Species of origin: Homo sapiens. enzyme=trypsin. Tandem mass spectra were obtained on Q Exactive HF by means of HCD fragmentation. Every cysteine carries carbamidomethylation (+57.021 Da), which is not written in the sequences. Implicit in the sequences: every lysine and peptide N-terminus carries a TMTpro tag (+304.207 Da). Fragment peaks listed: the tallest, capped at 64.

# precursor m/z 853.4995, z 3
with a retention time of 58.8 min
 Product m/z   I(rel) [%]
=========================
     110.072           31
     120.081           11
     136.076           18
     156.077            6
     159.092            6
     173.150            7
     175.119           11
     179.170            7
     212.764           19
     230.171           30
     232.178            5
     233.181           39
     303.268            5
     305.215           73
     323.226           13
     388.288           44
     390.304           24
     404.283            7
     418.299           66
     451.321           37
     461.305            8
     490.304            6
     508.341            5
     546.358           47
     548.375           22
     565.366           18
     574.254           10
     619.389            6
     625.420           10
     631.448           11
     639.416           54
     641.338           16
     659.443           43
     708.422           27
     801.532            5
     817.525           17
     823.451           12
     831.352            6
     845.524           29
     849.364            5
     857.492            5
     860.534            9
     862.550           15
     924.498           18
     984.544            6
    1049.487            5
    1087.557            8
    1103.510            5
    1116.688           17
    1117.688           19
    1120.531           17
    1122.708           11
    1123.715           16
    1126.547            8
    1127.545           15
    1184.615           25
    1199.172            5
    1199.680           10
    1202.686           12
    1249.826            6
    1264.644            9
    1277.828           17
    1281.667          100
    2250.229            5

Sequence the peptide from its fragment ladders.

Neutral precursor mass: 2557.477 Da, from m/z 853.4995 at charge 3+.

y ions: C-terminus first, starting mass water plus a proton (19.018):
y1 451.321: +432.303 = K(+304.21)
y2 565.366: +114.045 = N
y3 708.422: +143.056 = E(+14.02)
y4 823.451: +115.029 = D
y5 924.498: +101.047 = T
y6 1087.557: +163.059 = Y
y7 1184.615: +97.058 = P
y8 1281.667: +97.052 = P
Whole peptide (MH+) minus the last y ion: 1276.82 = an unread stretch

Here is the b series, read from the N-terminus and starting from a proton (1.007):
b1 418.299: +417.292 = L/I with the terminal +304.21
b2 546.358: +128.059 = Q
b3 659.443: +113.085 = L/I
b4 845.524: +186.081 = W
b5 1277.828: +432.304 = K(+304.21)

We match the spectrum to IQLWKPPYTDE[+14.0157]NK, calculated mass 2557.473 Da. The steps do not tell L from I, so the letters chosen there are not shown by the ladders.

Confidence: 90%
Explained peaks:
* 451.321 = y1
* 565.366 = y2
* 708.422 = y3
* 823.451 = y4
* 924.498 = y5
* 1087.557 = y6
* 1184.615 = y7
* 1281.667 = y8
* 641.338 = y8^2
* 857.492 = y9^2
* 418.299 = b1
* 546.358 = b2
* 659.443 = b3
* 845.524 = b4
* 1277.828 = b5
* 639.416 = b5^2
* 1264.644 = y8-NH3
* 390.304 = a1
* 631.448 = a3
* 817.525 = a4
* 1249.826 = a5
* 574.254 = internal PPYTD
* 619.389 = internal WK
* 860.534 = internal QLWK
* 136.076 = Imm-Y
* 159.092 = Imm-W
* 305.215 = intact tag